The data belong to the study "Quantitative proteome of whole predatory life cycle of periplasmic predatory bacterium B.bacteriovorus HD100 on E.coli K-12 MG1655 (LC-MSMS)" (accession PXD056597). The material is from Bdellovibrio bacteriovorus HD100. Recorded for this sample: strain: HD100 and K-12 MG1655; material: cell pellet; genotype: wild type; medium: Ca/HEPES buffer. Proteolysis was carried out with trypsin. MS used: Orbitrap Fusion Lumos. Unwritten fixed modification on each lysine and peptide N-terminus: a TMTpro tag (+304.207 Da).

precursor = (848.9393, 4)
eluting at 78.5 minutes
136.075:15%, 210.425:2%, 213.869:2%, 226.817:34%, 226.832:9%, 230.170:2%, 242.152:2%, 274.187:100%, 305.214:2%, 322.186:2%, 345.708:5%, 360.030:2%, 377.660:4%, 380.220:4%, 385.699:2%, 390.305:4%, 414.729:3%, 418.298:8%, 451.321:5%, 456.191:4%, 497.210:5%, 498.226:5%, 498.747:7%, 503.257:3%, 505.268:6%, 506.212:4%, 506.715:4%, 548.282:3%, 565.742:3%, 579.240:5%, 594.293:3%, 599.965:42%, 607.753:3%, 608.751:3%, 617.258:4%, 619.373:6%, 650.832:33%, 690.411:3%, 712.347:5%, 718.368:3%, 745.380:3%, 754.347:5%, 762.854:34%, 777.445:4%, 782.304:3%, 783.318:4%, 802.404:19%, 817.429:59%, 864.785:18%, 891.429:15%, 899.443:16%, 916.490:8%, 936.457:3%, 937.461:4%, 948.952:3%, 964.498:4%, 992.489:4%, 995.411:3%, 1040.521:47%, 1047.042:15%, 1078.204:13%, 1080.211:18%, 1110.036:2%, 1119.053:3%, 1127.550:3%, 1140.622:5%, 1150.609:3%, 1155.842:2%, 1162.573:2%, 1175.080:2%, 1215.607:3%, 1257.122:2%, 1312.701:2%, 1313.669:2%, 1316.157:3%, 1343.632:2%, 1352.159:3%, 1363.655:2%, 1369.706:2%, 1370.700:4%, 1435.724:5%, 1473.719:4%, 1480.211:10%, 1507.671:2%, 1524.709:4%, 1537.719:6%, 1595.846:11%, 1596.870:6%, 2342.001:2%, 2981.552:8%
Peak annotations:
274.187	y2
1040.521	b25³⁺
599.965	y15³⁺
650.832	y11²⁺
802.404	y7
899.443	y15²⁺
136.075	Imm-Y
1047.042	b16²⁺
1595.846	b12
418.298	b1
619.373	b3
1140.622	b8
498.226	internal DPER
777.445	b5
992.489	y26³⁺
390.305	a1
745.380	y6
690.411	b4
503.257	y4
1316.157	b21-NH3²⁺
1352.159	y23²⁺
1175.080	y20-NH3²⁺
305.214	whole tag
242.152	internal IQ
Interpretation: ISNASSYIQLVDPERDNRIDGLENDVR
ID confidence: 90%
Chemical formula: C137[13C]7H235N41[15N]2O51 | Theoretical neutral mass: 3391.7293 Da | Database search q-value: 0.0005 | Species: Bdellovibrio bacteriovorus